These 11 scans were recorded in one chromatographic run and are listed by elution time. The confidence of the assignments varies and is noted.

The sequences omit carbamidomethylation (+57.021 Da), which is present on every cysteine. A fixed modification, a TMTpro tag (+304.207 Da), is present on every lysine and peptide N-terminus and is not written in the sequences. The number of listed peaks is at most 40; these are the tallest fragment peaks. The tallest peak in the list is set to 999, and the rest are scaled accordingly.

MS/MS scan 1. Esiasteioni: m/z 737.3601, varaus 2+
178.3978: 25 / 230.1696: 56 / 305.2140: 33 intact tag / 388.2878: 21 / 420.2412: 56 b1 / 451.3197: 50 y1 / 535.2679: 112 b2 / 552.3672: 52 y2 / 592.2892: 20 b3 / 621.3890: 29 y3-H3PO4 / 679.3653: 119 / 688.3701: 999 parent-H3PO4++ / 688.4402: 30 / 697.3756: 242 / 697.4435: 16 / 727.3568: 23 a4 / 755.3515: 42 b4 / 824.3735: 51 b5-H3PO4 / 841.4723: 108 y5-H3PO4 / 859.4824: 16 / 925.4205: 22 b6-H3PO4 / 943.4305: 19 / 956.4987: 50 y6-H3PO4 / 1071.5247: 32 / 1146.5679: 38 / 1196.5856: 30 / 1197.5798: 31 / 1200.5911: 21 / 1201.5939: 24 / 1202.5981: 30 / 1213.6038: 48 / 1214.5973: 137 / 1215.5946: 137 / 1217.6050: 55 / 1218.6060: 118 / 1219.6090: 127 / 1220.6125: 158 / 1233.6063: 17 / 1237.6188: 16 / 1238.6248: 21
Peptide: DDGYS[Phospho]TK [99%]
Chemical formula: C48[13C]14H99N10[15N]4O24P | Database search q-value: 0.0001

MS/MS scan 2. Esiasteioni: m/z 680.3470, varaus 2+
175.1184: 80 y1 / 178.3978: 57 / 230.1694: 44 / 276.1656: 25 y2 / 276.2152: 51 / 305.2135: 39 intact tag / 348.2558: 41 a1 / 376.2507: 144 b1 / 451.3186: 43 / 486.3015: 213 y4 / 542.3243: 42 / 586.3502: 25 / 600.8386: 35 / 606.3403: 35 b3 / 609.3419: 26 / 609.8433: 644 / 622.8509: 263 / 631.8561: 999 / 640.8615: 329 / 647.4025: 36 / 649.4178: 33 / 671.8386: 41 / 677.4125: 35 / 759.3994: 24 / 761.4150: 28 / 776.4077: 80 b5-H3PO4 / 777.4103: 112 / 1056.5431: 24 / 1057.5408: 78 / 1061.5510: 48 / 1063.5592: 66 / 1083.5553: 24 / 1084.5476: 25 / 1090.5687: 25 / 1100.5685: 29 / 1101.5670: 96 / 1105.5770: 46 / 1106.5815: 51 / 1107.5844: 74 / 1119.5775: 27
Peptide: ATETS[Phospho]PLTR [90%] or ATET[Phospho]SPLTR [5%]
Same sequence; the site is what is uncertain.
Chemical formula: C48[13C]7H96N13[15N]2O22P

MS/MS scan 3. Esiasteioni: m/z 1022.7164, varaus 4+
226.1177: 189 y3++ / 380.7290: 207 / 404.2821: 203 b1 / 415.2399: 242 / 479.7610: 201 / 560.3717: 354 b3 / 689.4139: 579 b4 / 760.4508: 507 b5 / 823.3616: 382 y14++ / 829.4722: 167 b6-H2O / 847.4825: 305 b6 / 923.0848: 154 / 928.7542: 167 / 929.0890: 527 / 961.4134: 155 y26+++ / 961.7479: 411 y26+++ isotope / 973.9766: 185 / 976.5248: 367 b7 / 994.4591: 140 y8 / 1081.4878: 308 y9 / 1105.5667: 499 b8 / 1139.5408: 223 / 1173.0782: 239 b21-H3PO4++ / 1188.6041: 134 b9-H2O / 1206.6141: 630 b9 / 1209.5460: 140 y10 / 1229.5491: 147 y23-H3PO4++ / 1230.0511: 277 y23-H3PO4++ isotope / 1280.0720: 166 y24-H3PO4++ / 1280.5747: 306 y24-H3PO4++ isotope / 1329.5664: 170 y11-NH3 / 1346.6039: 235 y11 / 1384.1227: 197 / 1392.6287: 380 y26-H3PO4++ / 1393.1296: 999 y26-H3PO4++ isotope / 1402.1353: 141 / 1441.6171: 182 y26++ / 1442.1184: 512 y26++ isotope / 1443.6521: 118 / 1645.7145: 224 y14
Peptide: VGVEASEETPQTSSSSARPGT[Phospho]PSDHQSQEASQFER [45%] or VGVEASEETPQTSS[Phospho]SSARPGTPSDHQSQEASQFER [10%] or VGVEASEETPQTS[Phospho]SSSARPGTPSDHQSQEASQFER [10%] or VGVEASEETPQTSSS[Phospho]SARPGTPSDHQSQEASQFER [10%]
Same sequence; the site is what is uncertain.

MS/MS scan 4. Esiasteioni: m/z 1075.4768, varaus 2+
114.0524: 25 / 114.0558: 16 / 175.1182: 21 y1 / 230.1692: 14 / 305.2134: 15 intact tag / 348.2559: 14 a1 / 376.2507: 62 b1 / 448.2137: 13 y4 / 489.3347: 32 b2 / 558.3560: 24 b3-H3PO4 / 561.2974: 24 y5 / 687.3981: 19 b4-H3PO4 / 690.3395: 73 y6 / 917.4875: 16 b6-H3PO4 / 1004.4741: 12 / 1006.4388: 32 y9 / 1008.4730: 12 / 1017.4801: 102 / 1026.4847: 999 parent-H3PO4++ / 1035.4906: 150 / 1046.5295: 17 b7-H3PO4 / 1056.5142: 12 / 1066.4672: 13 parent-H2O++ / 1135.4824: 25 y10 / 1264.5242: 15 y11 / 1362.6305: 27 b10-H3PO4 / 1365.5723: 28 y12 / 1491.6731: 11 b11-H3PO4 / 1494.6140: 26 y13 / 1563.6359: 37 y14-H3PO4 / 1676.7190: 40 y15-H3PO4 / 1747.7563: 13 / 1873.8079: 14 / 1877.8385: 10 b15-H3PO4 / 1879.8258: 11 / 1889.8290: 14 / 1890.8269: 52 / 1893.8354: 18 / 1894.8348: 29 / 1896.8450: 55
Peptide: AIS[Phospho]ETEENSDELSGER [99%]
Chemical formula: C77[13C]7H138N21[15N]2O40P | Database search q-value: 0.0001

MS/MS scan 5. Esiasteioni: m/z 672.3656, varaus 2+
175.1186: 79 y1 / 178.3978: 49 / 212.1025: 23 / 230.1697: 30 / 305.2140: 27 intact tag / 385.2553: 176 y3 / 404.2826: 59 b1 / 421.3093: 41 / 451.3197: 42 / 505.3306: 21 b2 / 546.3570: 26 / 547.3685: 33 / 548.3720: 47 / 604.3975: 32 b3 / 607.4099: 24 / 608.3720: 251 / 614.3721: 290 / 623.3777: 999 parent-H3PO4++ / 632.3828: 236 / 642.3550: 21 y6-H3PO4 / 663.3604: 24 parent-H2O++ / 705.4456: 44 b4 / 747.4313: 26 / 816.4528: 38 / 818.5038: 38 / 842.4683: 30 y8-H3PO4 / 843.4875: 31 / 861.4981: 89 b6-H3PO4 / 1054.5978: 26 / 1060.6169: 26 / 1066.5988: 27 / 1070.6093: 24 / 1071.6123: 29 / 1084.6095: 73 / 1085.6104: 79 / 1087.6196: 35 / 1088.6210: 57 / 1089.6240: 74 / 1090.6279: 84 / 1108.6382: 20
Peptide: VTVTSS[Phospho]PIR [90%] or VTVTS[Phospho]SPIR [5%]
Same sequence; the site is what is uncertain.
Chemical formula: C49[13C]7H100N13[15N]2O20P | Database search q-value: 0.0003

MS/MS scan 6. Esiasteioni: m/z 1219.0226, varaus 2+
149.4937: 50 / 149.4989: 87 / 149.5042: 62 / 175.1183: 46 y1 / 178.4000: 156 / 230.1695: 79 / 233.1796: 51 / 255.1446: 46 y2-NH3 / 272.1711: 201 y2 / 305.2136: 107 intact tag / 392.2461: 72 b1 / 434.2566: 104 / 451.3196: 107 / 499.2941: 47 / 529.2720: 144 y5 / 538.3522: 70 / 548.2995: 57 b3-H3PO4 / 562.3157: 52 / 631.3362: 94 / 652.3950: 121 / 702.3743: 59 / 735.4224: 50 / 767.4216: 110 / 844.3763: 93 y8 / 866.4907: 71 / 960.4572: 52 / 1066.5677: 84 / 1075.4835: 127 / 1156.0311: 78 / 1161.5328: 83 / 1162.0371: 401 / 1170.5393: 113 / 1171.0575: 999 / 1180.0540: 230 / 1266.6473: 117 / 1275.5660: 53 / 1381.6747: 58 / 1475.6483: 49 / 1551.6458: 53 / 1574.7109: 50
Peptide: SSS[Phospho]EITLSECDAEDAGEPR [45%] or SS[Phospho]SEITLSECDAEDAGEPR [25%] or SSSEIT[Phospho]LSECDAEDAGEPR [10%] or SSSEITLS[Phospho]ECDAEDAGEPR [10%]
Same sequence; the site is what is uncertain.

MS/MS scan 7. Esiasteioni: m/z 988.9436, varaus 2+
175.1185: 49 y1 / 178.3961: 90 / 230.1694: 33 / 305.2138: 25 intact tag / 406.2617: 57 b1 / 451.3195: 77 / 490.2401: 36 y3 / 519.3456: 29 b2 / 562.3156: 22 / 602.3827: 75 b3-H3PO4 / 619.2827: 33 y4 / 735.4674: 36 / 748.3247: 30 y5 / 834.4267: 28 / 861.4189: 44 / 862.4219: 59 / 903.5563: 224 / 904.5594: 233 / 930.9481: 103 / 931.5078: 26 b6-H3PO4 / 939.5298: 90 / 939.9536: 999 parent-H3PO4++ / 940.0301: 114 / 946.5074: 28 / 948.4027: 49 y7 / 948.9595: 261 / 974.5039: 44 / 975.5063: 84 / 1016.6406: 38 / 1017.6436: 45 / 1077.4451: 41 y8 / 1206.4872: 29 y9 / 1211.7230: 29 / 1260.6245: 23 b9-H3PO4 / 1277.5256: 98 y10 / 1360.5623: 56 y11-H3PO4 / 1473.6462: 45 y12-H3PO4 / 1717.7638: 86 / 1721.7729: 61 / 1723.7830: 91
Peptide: TLT[Phospho]AEEAEEEWER [99%]
Chemical formula: C75[13C]7H127N18[15N]2O34P

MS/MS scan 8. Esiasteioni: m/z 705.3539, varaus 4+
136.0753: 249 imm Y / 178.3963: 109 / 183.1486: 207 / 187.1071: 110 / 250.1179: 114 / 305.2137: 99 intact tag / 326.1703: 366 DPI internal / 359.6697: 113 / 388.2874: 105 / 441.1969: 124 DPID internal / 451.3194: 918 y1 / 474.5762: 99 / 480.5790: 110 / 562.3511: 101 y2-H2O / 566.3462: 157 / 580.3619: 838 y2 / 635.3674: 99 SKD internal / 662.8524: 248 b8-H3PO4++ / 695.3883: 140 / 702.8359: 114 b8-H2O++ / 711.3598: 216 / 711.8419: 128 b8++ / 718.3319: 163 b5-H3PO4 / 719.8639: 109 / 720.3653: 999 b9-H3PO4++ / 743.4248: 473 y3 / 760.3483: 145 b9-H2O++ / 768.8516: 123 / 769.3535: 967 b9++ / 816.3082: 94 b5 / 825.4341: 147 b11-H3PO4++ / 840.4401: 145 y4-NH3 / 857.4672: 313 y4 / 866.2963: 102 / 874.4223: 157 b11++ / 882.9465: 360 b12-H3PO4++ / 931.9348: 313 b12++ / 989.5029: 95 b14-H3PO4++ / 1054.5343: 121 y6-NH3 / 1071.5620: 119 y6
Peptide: GGS[Phospho]DDSSKDPIDVNYEK [99%]
Chemical formula: C99[13C]21H192N23[15N]6O45P | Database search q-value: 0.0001

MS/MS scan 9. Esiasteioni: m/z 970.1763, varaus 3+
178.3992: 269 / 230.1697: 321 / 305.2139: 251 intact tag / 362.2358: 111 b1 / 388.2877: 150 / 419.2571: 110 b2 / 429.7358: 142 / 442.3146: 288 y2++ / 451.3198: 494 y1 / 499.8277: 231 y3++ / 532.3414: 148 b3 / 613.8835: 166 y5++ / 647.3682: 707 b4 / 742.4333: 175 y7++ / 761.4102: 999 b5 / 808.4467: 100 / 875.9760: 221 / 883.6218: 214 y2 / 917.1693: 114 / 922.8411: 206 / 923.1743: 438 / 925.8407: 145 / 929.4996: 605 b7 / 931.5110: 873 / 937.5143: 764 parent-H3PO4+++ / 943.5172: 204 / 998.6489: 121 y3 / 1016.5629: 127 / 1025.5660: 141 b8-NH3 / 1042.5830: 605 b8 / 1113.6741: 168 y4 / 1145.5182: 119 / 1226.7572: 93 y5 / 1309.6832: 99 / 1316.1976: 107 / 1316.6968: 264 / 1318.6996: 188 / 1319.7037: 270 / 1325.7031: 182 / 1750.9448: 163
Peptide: GGIDNPAITS[Phospho]DQELDDKK [85%] or GGIDNPAIT[Phospho]SDQELDDKK [15%]
Same sequence; the site is what is uncertain.
Chemical formula: C103[13C]21H206N25[15N]6O45P | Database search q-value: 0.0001

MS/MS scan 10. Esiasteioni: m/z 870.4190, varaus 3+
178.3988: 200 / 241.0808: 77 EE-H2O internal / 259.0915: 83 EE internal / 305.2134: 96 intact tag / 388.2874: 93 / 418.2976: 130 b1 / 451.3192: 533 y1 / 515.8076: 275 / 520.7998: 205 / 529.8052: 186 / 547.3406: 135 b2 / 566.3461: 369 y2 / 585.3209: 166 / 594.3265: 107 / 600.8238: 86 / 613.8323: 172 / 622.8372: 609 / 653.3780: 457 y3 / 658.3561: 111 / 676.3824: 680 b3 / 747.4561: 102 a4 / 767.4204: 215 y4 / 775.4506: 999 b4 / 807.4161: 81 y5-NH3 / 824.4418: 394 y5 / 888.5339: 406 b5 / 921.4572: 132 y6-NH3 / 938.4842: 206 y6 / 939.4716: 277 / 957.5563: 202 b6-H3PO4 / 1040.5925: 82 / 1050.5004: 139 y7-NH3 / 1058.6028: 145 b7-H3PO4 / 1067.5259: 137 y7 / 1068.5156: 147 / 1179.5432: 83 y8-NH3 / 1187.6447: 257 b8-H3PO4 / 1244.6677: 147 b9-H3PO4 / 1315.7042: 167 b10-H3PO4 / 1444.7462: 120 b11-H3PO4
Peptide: LEEVLS[Phospho]TEGAEENGNSDK [75%] or LEEVLST[Phospho]EGAEENGNSDK [25%]
Same sequence; the site is what is uncertain.

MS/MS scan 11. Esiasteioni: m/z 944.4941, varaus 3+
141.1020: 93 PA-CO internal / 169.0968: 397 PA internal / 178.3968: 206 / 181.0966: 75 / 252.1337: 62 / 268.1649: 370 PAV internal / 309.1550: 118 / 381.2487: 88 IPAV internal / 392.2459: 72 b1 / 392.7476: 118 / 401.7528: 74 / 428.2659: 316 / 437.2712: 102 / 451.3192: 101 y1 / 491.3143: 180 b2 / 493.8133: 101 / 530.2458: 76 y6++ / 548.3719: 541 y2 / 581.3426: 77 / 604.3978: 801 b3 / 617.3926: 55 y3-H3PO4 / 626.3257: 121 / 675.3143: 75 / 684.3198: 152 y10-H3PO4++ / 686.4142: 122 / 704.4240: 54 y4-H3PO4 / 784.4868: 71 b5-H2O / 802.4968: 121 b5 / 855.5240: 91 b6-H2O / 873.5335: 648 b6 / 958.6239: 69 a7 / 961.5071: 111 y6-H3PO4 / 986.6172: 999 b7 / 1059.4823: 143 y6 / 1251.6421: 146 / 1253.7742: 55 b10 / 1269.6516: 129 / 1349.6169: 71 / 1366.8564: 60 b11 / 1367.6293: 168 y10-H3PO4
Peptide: SVLPTAIPAVLPAAS[Phospho]PCSS[Phospho]PK [95%] or SVLPTAIPAVLPAAS[Phospho]PCS[Phospho]SPK [5%]
Same sequence; the site is what is uncertain.
Chemical formula: C108[13C]14H207N25[15N]4O40P2S | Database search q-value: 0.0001

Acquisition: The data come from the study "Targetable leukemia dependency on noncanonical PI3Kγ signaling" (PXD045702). The sample originates from Homo sapiens. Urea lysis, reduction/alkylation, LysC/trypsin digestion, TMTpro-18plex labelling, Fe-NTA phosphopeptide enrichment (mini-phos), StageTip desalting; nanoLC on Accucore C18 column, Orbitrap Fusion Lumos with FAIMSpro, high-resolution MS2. Conditions of this sample: extract: phosphopeptide enrichment (Fe-NTA). The proteins had been digested by trypsin. The peptide ions were fragmented by HCD; the mass spectrometer was Orbitrap Fusion Lumos.